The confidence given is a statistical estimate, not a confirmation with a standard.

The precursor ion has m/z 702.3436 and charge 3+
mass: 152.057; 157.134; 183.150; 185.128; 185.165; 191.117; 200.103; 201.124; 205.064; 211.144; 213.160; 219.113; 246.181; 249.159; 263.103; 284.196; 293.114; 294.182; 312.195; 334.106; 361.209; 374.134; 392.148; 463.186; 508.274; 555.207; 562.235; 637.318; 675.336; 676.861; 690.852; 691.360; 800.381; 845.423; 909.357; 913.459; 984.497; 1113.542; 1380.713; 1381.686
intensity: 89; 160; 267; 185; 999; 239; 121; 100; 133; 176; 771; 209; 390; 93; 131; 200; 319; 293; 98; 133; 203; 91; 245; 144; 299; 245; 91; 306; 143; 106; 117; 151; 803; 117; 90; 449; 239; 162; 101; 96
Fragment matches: [(246.181, "y2+"), (361.209, "y3+"), (508.274, "y4+"), (637.318, "y5+"), (800.381, "y6+"), (913.459, "y7+"), (984.497, "y8+"), (1113.542, "y9+"), (213.160, "b2+"), (284.196, "b3+"), (675.336, "b6+"), (185.165, "a2+"), (157.134, "internal-LA-CO"), (185.128, "internal-LA"), (191.117, "internal-AF-CO"), (205.064, "internal-GM(ox)"), (219.113, "internal-AF"), (263.103, "internal-FD"), (293.114, "internal-YE"), (334.106, "internal-GM(ox)E"), (374.134, "internal-FED-H2O"), (392.148, "internal-FED"), (555.207, "internal-YEFD")]
Peptide candidates:
- VLAFEDLGM(ox)EAIYEFDVK	very strong
Molecular formula: C97H145N19O31S
Calculated monoisotopic mass: 2104.0075 Da
Precursor mass error: +0.7 ppm
Bonds covered: 11 of 17
Protein's organism: Cupriavidus metallidurans
Observed mass: 2104.009 Da
Residues the ladder does not order: V1-L2, F4-D6, L7-M9, V17-K18

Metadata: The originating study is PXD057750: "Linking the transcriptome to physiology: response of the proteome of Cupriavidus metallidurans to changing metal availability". Sample: Cupriavidus metallidurans CH34. Conditions of this sample: medium: Tris-buffered mineral salt medium with sodium gluconate. Digest: trypsin. The instrument was Orbitrap Exploris 480, and the fragmentation method was HCD.